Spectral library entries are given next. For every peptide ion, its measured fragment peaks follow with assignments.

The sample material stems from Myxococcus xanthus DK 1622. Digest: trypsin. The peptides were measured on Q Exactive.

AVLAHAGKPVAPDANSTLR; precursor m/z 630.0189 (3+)
143.118	47	a2
169.134	24	int PV-CO
171.113	40	b2
175.119	18	y1
185.165	39	int VL-CO
197.128	15	int PV
204.134	8	?
209.103	27	int AH
213.087	11	int PD
213.160	26	int VL
268.165	10	int PVA
284.197	33	b3
372.224	20	y3-NH3
394.219	9	int HAGK
437.224	53	y8(2+)
458.788	9	?
464.302	10	?
472.738	10	y9(2+)
476.283	8	y4
492.294	12	b5
494.309	12	?
511.942	11	?
563.331	13	b6
590.330	13	y5
661.366	47	y6
686.348	16	?
687.349	23	?
748.447	12	b8
767.411	13	y15(2+)
776.389	29	y7
819.480	10	?
844.416	10	?
845.431	14	?
873.441	100	y8
944.470	30	y9
974.458	12	?
1015.610	12	b11
1044.486	13	?
1045.499	39	?
1140.601	38	y11
P(correct): 0.99